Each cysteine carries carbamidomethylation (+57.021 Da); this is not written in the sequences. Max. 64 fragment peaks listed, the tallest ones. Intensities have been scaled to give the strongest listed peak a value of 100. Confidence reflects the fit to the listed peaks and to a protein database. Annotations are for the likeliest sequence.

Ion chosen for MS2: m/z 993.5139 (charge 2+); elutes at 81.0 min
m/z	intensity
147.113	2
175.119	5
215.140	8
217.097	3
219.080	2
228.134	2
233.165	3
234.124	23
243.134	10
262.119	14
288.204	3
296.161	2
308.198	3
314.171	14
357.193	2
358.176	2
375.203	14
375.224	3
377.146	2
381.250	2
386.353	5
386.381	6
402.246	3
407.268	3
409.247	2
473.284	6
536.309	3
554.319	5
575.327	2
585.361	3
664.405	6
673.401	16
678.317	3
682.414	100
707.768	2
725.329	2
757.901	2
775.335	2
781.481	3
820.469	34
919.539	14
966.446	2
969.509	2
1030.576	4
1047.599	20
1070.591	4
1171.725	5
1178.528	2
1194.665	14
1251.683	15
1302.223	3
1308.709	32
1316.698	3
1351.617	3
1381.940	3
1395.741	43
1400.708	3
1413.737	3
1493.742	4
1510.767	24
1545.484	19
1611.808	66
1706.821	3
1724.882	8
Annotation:
175.12	y1+ +R
288.20	y2+ +L
402.25	y3+ +N
473.28	y4+ +A
673.40	y6+ +SL
820.47	y7+ +F
919.54	y8+ +V
1047.60	y9+ +Q
1194.67	y10+ +F
1251.68	y11+ +G
1308.71	y12+ +G
1395.74	y13+ +S
1510.77	y14+ +D
1611.81	y15+ +T
262.12	b2+ +NF
375.20	b3+ +L
678.32	b6+ +TDS
1030.58	y9-NH3+
1493.74	y14-NH3+
357.19	b3-H2O+
358.18	b3-NH3+
234.12	a2+
215.14	internal LT
228.13	internal QV
Best hit: NFLTDSGGFQVFSLANLR, 99%
PTMs: none
Chemical formula: C90H136N24O27
Explained intensity: 60%
Protein match: Queuine tRNA-ribosyltransferase (tgt, A0A0B7GVY5)
Location: 91-108
Looks chimeric with: ELALFGGDISAMVPPIVEK, charge 2, m/z 993.54; its peaks: y1+ 147.11, b2+ 243.13, b3+ 314.17, y3+ 375.22, y5+ 585.36, y6+ 682.41, y7+ 781.48, y10+ 1070.59

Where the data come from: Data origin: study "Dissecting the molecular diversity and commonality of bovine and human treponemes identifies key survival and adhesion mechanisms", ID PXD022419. The sample: organism: Treponema phagedenis; material: cell pellet. The digesting enzyme was trypsin. The instrument used was Q Exactive.